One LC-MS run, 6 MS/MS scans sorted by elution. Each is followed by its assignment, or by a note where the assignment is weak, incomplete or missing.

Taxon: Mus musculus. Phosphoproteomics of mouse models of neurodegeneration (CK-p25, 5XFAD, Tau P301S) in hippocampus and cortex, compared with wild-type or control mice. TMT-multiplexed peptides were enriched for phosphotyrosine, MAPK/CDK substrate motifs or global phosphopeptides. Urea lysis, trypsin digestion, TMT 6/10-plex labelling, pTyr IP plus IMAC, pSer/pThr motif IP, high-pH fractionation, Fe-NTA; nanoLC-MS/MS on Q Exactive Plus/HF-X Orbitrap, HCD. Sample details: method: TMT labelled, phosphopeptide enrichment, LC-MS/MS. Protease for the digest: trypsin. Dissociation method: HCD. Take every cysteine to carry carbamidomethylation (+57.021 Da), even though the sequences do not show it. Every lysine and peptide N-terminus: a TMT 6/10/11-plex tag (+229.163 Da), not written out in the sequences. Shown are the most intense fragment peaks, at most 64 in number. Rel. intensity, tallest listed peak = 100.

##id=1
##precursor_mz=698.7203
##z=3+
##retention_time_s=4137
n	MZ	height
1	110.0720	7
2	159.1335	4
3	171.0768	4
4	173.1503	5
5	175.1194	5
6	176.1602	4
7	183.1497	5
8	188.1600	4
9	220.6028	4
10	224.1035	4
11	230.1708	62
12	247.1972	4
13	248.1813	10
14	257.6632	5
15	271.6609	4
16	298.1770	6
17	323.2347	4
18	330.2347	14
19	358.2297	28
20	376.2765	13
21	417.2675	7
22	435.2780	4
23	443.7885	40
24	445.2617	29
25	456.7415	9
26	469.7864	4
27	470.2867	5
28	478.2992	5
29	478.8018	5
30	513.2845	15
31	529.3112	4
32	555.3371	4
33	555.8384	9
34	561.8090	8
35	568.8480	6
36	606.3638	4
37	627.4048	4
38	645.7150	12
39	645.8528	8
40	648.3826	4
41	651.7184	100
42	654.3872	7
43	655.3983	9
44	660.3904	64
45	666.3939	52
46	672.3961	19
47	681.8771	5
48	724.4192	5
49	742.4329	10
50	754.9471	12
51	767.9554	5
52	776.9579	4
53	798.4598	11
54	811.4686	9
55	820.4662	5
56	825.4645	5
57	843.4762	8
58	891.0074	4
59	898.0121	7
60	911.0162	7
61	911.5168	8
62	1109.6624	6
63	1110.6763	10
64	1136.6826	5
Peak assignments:
230.1708: intact tag
298.1770: internal SPI
323.2347: y3++
330.2347: a1
358.2297: b1
376.2765: y1
417.2675: a2
435.2780: y6-NH3++
443.7885: y6++
445.2617: b2
478.2992: y7-H3PO4++
478.8018: y7-H3PO4++ isotope
627.4048: a4
655.3983: b4
724.4192: b5-H2O
742.4329: b5
825.4645: b6-H2O
843.4762: b6
Sequence: QSPISTPTS[Phospho]PGSLRK (good)

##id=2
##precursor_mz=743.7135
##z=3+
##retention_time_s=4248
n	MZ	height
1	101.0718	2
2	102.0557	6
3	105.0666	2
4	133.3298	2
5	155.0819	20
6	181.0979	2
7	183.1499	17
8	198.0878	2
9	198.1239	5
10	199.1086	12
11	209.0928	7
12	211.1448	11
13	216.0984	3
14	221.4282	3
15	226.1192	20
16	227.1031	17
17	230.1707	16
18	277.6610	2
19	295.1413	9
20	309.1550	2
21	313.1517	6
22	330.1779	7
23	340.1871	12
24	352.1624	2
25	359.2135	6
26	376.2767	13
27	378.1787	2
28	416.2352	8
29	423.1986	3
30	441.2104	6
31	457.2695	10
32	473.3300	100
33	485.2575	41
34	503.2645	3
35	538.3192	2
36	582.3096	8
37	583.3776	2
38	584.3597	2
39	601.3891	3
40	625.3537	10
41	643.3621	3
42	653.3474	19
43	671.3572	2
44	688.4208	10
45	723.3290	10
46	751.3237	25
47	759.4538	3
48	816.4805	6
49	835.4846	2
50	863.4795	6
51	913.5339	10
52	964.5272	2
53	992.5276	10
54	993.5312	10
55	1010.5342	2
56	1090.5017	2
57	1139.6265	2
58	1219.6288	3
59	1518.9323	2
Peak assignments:
101.0718: immonium Q
102.0557: immonium E
155.0819: internal PG
183.1499: internal PL-CO
198.0878: internal SQ-H2O
198.1239: internal QP-CO
199.1086: internal EP-CO
209.0928: internal EP-H2O
211.1448: internal PL
216.0984: internal SQ
226.1192: internal QP
227.1031: internal EP
230.1707: intact tag
295.1413: internal SQP-H2O
313.1517: internal SQP
340.1871: internal PLE
359.2135: b1
376.2767: y1
416.2352: b2
441.2104: internal PGASQ
457.2695: y7++
473.3300: y2
485.2575: b3-H3PO4
582.3096: b4-H3PO4
583.3776: y3-H2O
584.3597: y3-NH3
601.3891: y3
653.3474: b5-H3PO4
688.4208: y4
723.3290: a5
751.3237: b5
759.4538: y5
816.4805: y6
863.4795: b7-H3PO4
913.5339: y7
992.5276: b8-H3PO4
993.5312: b8-H3PO4 isotope
1090.5017: b8
1139.6265: y9
Sequence: EGS[Phospho]PAPLEPEPGASQPK (firm)

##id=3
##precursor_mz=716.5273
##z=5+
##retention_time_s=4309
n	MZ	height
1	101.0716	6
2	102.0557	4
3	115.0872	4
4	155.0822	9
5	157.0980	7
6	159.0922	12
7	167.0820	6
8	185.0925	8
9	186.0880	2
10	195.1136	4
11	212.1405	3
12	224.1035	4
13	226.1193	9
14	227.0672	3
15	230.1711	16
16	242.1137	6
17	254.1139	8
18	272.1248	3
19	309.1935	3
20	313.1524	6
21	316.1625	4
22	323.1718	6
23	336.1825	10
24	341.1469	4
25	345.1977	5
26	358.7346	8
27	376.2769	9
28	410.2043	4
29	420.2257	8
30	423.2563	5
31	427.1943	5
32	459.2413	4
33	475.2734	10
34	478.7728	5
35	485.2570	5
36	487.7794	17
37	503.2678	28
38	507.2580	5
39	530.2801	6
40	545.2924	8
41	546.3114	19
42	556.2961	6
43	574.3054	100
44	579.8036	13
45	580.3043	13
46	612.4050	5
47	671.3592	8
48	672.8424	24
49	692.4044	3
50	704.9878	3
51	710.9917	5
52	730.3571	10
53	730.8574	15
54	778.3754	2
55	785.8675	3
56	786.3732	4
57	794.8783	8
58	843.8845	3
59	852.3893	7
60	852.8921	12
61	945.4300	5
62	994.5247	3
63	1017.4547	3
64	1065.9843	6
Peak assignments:
101.0716: immonium Q
102.0557: immonium E
155.0822: internal PG
157.0980: internal SP-CO
159.0922: immonium W
167.0820: internal SP-H2O
185.0925: internal SP
186.0880: internal GQ
195.1136: internal PP
224.1035: internal SPG-H2O
226.1193: internal PQ
230.1711: intact tag
242.1137: internal SPG
254.1139: internal SPS-H2O
272.1248: internal SPS
313.1524: internal PQS
323.1718: internal PPQ
345.1977: b1
358.7346: y4++
376.2769: y1
410.2043: internal PPQS
420.2257: internal PPPQ
423.2563: y5++
427.1943: internal PGSGQ
475.2734: a3
478.7728: y6-H2O++
485.2570: b3-H2O
487.7794: y6++
503.2678: b3
507.2580: internal PPPQS
545.2924: y7++
546.3114: a4
556.2961: b4-H2O
574.3054: b4
579.8036: y8-H3PO4++
580.3043: y8-H3PO4++ isotope
612.4050: y3-NH3
671.3592: b5
672.8424: y9-H3PO4++
730.3571: y10-H3PO4++
730.8574: y10-H3PO4++ isotope
794.8783: y11-H3PO4++
852.3893: y12-H3PO4++
852.8921: y12-H3PO4++ isotope
Sequence: DGTAPPPQSPSSPGSGQDEDWS[Phospho]DEESPRK (good)

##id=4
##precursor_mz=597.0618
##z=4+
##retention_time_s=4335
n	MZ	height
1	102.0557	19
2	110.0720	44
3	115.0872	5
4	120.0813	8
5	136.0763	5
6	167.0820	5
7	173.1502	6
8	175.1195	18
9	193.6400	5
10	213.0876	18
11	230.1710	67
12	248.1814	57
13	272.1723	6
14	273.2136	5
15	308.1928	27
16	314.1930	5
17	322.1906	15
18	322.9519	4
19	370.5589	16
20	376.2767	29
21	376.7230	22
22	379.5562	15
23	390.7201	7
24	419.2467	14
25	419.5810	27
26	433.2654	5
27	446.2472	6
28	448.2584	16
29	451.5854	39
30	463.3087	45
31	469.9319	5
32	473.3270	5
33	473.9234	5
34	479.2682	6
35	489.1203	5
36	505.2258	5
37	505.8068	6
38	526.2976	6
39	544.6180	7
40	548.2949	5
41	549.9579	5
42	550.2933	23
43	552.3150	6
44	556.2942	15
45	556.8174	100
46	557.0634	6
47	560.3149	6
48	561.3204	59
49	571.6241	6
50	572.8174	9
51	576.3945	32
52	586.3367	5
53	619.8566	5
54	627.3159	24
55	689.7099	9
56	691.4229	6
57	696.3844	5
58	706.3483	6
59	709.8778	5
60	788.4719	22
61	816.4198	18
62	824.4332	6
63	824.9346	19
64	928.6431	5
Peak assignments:
102.0557: immonium E
110.0720: immonium H
120.0813: immonium F
193.6400: b1++
230.1710: intact tag
322.1906: b3++
376.2767: y1
390.7201: b4++
463.3087: y2
576.3945: y3
691.4229: y4
788.4719: y5
Sequence: RQEHLS[Phospho]RFSM[Oxidation]PDLSK (tentative) / RQEHLSRFS[Phospho]M[Oxidation]PDLSK (tentative)
The site of the modification is ambiguous.

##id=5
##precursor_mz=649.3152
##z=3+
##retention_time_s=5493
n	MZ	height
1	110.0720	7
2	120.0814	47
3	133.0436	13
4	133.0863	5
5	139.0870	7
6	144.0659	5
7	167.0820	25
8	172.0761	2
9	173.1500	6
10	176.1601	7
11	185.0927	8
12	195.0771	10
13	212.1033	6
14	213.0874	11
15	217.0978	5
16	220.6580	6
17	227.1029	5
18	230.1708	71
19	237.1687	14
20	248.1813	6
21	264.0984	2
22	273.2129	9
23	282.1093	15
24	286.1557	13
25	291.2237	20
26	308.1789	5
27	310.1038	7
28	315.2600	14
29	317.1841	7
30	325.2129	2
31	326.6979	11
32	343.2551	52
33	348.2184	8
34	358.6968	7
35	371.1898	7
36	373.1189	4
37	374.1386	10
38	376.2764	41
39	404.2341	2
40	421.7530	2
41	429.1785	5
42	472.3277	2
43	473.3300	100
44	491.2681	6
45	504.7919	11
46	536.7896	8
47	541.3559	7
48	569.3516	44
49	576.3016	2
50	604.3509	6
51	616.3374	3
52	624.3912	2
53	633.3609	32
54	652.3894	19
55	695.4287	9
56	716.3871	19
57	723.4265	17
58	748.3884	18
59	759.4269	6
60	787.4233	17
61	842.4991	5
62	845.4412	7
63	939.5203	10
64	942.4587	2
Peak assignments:
120.0814: immonium F
133.0436: immonium C(cam)
185.0927: internal PD-CO
213.0874: internal PD
227.1029: internal PE
230.1708: intact tag
237.1687: y2++
315.2600: a1
317.1841: y3++
343.2551: b1
373.1189: internal PDC
374.1386: internal PEM[Oxidation]
376.2764: y1
473.3300: y2
541.3559: a3
569.3516: b3
616.3374: y3-NH3
633.3609: y3
652.3894: b4-CH4SO
716.3871: b4
723.4265: b5-CH4SO
748.3884: y4
759.4269: a5
787.4233: b5
845.4412: y5
Sequence: LPEM[Oxidation]AFS[Phospho]PDCPK (firm)

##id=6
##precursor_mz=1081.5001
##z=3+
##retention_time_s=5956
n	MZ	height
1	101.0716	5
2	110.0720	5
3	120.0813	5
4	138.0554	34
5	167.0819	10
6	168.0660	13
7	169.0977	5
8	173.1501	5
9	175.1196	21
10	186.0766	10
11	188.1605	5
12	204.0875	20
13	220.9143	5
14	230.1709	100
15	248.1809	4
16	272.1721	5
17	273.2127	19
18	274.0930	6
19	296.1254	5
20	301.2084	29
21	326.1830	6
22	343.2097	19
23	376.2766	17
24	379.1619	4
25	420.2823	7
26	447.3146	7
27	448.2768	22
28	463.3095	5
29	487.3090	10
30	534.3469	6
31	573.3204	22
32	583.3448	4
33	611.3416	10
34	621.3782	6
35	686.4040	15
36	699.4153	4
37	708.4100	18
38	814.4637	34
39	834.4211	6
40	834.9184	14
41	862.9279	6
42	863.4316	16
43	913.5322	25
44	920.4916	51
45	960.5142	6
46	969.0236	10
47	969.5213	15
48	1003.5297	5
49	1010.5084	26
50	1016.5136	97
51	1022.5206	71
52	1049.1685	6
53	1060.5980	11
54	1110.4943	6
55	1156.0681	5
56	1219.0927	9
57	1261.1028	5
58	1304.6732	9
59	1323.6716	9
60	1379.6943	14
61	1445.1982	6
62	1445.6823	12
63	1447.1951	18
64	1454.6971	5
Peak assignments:
120.0813: immonium F
175.1196: y1
230.1709: intact tag
273.2127: a1
301.2084: b1
326.1830: y3-NH3
343.2097: y3
420.2823: a2
448.2768: b2
583.3448: a3
611.3416: b3
699.4153: y7
834.4211: b11-H3PO4++
862.9279: b12-H3PO4++
969.0236: y18-H3PO4++
969.5213: y18-H3PO4++ isotope
1110.4943: b8-H3PO4
1379.6943: y15-H3PO4
Sequence: AFYGS[Phospho]EEDEAKGPGS[Phospho]EEAATAALPAR (good)